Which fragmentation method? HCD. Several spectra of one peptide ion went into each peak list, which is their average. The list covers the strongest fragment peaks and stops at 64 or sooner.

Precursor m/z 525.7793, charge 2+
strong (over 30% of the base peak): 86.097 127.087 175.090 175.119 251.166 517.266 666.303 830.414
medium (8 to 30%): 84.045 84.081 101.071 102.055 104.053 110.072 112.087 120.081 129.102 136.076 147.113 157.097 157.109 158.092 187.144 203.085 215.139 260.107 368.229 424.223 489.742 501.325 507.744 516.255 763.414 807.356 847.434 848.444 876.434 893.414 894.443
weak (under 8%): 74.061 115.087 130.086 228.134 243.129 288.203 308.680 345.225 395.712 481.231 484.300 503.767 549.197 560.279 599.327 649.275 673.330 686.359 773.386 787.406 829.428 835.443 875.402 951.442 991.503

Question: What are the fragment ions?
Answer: [(175.119, "y1 +R"), (288.203, "y2 +L"), (763.414, "y6"), (894.443, "y7 +M"), (666.303, "b5"), (876.434, "b7 +PL"), (157.109, "y1-H2O"), (158.092, "y1-NH3"), (368.229, "y3-NH3"), (649.275, "b5-NH3"), (848.444, "a7"), (517.266, "p-NH3++"), (74.061, "T immonium"), (86.097, "L/I immonium"), (104.053, "M immonium"), (112.087, "R-NH3 immonium"), (136.076, "Y immonium")]

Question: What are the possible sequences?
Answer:
  RMYTNPLR | 99%

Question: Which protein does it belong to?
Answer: Histidine--tRNA ligase (hisS, P60906), residues 199 to 206.

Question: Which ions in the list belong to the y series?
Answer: y1, y2, y6 and y7.

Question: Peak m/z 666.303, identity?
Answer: The peak at m/z 666.303 belongs to b5, i.e. the first 5 residues (RMYTN), charge 1+.